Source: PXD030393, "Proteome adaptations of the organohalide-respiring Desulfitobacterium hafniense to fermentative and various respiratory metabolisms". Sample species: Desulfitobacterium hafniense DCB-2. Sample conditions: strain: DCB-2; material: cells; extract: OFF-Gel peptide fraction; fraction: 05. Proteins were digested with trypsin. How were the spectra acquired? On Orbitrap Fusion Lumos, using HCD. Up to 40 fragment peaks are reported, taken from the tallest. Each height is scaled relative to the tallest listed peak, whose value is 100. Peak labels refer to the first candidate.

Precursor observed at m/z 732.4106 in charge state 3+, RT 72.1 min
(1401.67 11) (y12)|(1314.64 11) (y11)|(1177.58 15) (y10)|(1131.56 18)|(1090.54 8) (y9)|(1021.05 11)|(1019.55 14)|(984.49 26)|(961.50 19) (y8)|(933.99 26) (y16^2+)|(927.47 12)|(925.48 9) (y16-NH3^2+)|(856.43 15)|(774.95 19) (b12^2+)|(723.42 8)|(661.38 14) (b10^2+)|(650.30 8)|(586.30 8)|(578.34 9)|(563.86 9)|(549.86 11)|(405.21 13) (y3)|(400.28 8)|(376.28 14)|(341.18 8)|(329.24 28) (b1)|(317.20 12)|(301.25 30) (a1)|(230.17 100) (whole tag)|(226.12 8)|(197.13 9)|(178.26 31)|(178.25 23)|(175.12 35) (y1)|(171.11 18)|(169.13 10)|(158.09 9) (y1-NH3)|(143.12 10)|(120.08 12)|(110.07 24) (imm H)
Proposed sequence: [TMT6plex]-VPVLRSHSESINIETER
Conf.: very strong
Molecular formula: C91[13C]4H160N27[15N]O31 | Mass error: +8.7 ppm | Matched intensity: 55% | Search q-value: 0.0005 | Source protein: Aspartate-semialdehyde dehydrogenase (asd, B8FQZ0) | Species: Desulfitobacterium hafniense | Order not shown by the fragments: P2-R5, I11-N12, I13-E14, T15-E16